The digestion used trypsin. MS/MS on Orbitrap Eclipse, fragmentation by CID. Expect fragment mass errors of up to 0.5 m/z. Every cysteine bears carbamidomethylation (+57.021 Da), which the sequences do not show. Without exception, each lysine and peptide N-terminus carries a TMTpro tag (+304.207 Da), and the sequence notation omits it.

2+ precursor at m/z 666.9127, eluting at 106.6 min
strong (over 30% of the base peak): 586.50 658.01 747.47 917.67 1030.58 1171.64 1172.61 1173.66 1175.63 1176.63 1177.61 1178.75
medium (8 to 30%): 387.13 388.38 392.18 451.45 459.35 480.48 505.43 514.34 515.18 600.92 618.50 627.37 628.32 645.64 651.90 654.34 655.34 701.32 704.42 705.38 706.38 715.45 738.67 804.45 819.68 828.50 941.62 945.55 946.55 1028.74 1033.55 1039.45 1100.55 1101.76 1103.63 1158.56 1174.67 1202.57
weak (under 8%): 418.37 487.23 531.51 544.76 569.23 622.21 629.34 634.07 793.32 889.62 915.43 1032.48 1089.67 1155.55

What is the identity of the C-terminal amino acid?
R = arginine.

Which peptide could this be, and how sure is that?
SLLEGLLQR
ID confidence: high

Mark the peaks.
586.50 y5, 715.45 y6, 828.50 y7, 941.62 y8, 392.18 b1, 505.43 b2, 618.50 b3, 747.47 b4, 804.45 b5, 917.67 b6, 1030.58 b7, 1158.56 b8, 569.23 y5-NH3, 487.23 b2-H2O, 889.62 a6, 658.01 prec-H2O++

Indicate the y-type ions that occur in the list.
y5, y6, y7 and y8.